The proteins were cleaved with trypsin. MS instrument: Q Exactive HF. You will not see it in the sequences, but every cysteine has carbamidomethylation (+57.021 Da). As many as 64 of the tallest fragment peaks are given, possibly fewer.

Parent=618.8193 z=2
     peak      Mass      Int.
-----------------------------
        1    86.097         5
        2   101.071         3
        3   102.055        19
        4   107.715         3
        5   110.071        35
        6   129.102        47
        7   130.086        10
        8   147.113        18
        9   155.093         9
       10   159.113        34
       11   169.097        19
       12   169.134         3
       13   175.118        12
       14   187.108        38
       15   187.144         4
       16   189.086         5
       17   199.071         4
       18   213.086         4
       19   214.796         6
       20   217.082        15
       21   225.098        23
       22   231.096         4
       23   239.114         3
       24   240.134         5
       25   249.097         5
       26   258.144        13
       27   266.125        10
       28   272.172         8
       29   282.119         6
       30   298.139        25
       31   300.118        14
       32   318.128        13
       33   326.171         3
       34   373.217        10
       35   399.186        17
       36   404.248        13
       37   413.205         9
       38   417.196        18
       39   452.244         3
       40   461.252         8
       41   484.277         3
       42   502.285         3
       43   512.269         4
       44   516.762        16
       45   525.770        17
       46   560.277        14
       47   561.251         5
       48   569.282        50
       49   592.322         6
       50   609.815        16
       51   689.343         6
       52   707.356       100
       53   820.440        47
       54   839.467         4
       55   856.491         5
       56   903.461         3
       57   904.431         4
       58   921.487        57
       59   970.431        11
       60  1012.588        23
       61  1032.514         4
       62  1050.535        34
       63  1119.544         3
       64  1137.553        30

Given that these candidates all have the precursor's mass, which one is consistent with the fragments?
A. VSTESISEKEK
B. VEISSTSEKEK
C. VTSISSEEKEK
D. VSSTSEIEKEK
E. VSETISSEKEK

It is E, VSETISSEKEK.

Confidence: 99%
Interpreted peaks: 86.097 L/I immonium | 102.055 E immonium | 129.102 y1-H2O | 130.086 y1-NH3 | 147.113 y1 | 159.113 a2 | 169.097 b2-H2O | 187.108 b2 | 189.086 internal SE-CO | 199.071 internal SE-H2O | 213.086 internal ET-H2O | 217.082 internal SE | 231.096 internal ET | 258.144 y2-H2O | 298.139 b3-H2O | 300.118 internal SET-H2O | 318.128 internal SET | 399.186 b4-H2O | 404.248 y3 | 417.196 b4 | 452.244 y8-H2O^2 | 461.252 y8^2 | 512.269 b5-H2O | 516.762 y9-H2O^2 | 525.770 y9^2 | 560.277 y10-H2O^2 | 569.282 y10^2 | 609.815 precursor-H2O^2 | 689.343 y6-H2O | 707.356 y6 | 820.440 y7 | 903.461 y8-H2O | 921.487 y8 | 1032.514 y9-H2O | 1050.535 y9 | 1119.544 y10-H2O | 1137.553 y10